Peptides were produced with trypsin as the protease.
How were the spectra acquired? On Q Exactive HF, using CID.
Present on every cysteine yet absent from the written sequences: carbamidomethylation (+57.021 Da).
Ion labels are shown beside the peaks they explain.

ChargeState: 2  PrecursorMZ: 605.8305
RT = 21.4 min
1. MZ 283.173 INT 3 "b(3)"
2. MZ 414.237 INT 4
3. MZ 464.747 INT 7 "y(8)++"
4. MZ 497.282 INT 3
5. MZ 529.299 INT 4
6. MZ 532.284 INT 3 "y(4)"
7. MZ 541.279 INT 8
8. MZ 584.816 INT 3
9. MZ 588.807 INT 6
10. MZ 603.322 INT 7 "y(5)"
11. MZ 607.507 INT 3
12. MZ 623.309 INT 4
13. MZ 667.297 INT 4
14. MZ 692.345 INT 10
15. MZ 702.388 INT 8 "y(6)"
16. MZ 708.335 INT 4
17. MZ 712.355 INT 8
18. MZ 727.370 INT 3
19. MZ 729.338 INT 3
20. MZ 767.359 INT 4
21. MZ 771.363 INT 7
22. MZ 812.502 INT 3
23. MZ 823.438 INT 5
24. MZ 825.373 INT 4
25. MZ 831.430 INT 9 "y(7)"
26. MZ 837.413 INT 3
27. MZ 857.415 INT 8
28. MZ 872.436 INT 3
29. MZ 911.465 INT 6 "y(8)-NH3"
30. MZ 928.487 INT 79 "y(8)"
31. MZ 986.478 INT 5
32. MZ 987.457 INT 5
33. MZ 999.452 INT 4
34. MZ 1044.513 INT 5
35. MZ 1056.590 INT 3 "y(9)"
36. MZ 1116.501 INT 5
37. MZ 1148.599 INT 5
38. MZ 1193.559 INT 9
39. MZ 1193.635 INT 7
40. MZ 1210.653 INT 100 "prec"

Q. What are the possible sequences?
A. GPKPEVAQQTR, probability 0.99